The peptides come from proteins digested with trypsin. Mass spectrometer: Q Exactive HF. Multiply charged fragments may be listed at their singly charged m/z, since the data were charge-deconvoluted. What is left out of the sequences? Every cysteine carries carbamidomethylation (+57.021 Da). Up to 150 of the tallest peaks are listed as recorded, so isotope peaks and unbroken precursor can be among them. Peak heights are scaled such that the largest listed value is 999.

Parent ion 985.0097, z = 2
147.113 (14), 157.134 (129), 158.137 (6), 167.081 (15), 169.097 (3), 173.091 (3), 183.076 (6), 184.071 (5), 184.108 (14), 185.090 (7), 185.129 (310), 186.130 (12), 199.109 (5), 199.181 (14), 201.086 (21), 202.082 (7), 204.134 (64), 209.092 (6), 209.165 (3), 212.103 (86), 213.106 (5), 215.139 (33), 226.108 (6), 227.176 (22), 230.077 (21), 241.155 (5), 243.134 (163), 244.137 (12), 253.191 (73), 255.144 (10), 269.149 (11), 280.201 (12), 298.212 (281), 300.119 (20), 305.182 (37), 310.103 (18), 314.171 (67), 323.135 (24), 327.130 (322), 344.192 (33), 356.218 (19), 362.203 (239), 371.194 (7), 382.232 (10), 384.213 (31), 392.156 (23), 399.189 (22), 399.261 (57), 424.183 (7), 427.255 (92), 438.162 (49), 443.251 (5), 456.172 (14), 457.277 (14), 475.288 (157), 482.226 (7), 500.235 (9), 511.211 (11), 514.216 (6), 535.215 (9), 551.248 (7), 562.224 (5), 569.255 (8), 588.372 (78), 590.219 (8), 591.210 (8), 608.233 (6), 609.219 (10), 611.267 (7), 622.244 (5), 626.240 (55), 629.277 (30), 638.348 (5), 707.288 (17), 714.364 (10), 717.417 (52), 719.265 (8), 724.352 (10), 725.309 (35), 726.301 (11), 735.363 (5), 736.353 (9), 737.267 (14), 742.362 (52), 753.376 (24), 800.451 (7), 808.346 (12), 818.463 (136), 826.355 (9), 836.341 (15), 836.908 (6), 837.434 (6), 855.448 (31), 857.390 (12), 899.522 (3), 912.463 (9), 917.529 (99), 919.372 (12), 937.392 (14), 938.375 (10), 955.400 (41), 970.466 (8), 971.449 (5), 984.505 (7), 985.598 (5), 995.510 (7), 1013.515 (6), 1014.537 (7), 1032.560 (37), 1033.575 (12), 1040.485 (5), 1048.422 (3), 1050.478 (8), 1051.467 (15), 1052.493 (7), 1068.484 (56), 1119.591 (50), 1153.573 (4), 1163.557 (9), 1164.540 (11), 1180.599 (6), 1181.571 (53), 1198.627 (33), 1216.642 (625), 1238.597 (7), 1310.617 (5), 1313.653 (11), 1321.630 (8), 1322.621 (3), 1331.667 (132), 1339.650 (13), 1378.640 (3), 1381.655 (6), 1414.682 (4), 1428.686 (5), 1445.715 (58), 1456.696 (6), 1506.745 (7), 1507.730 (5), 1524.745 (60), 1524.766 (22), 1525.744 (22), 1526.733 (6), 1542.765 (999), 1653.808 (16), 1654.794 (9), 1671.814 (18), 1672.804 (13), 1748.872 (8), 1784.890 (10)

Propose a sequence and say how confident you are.
ALLEPNDPSDVTEIIGTGK, near certain

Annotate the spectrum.
147.113: y1; 157.134: a2; 158.137: a2 iso1; 167.081: int(PS-H2O); 184.108: int(PN-CO); 185.090: int(PS); 185.129: b2; 186.130: b2 iso1; 199.181: int(LL-CO); 202.082: int(ND-CO); 204.134: y2; 212.103: int(PN); 213.106: int(PN) iso1; 215.139: int(LE-CO); 227.176: int(LL); 230.077: int(ND); 243.134: int(LE); 244.137: int(LE) iso1; 280.201: b3-H2O; 298.212: b3; 300.119: int(DPS); 305.182: y3; 327.130: int(PND); 344.192: y4-H2O; 356.218: int(LLE); 362.203: y4; 399.189: int(PSDV); 399.261: a4; 424.183: int(PNDP); 427.255: b4; 443.251: int(VTEI); 456.172: int(EPND); 457.277: y5-H2O; 475.288: y5; 500.235: int(PSDVT); 588.372: y6; 626.240: int(PNDPSD); 629.277: int(PSDVTE); 638.348: b6; 717.417: y7; 735.363: b7-H2O; 736.353: b7-NH3; 753.376: b7; 800.451: y8-H2O; 818.463: y8; 899.522: y9-H2O; 917.529: y9; 1032.560: y10; 1052.493: b10; 1119.591: y11; 1198.627: y12-H2O; 1216.642: y12; 1313.653: y13-H2O; 1331.667: y13; 1381.655: b13; 1428.686: y14-NH3; 1445.715: y14; 1524.745: y15-H2O; 1525.744: y15-H2O iso1; 1542.765: y15; 1653.808: y16-H2O; 1671.814: y16; 1672.804: y16 iso1; 1748.872: b17-NH3; 1784.890: y17

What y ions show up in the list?
y1, y2, y3, y4, y5, y6, y7, y8, y9, y10, y11, y12, y13, y14, y15, y16 and y17.

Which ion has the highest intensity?
The identity of the m/z 1542.765 peak is y15: the last 15 residues (PNDPSDVTEIIGTGK), charge 1+.

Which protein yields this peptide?
Thiamine pyrimidine synthase (BJF96_g6495, A0AA45AKF8), residues 358 to 376; it is shared, with other genes numbering 1.